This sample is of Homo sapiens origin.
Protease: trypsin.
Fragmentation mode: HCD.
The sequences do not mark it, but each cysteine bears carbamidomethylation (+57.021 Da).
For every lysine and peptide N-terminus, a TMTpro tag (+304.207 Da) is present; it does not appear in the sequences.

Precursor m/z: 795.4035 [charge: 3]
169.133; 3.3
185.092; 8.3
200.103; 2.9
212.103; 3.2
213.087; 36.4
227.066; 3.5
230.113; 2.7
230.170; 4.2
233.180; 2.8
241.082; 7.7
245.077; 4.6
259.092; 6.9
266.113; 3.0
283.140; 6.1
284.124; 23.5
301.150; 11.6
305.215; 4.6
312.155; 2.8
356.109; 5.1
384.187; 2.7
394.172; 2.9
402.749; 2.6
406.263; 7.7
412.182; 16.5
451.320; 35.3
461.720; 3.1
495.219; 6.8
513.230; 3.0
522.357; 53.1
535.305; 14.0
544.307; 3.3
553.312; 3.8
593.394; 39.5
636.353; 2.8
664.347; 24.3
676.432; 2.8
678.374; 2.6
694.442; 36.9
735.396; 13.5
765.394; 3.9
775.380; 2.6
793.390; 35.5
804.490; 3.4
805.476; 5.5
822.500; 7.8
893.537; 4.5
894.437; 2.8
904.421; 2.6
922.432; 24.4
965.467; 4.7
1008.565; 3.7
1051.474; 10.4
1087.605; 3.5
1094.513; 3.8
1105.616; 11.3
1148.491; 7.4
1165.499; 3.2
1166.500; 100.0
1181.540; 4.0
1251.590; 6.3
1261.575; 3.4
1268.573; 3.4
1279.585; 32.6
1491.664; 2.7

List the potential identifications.
1. TEEEEEDLPDAQTAAK (0.99)

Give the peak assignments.
y1 +K 451.320; y2 +A 522.357; y3 +A 593.394; y4 +T 694.442; y5 +Q 822.500; y6 +A 893.537; y7 +D 1008.565; y8 +P 1105.616; y8 2+ 553.312; b1 +T 406.263; b2 +E 535.305; b3 +E 664.347; b4 +E 793.390; b5 +E 922.432; b6 +E 1051.474; b7 +D 1166.500; b8 +L 1279.585; b10 +PD 1491.664; y4-H2O 676.432; y5-H2O 804.490; y5-NH3 805.476; y5-H2O 2+ 402.749; y8-H2O 1087.605; y8-H2O 2+ 544.307; b4-H2O 775.380; b5-H2O 904.421; b7-H2O 1148.491; b8-H2O 1261.575; a3 636.353; a4 765.394; a5 894.437; a8 1251.590; internal PD-CO 185.092; internal AQ 200.103; internal QT-H2O 212.103; internal PD 213.087; internal ED-H2O 227.066; internal QT 230.113; internal EE-H2O 241.082; internal ED 245.077; internal EE 259.092; internal AQT-H2O 283.140; internal PDA 284.124; internal AQT 301.150; internal PDAQ 412.182; internal PDAQT 513.230; cleaved tag 305.215
Further peaks fit a co-eluting peptide: QTSGGPVDASSEYQQELER/3 at m/z 795.72, with b4 678.374; b5 735.396; y7 965.467; y8 1094.513; y9 1181.540; y10 1268.573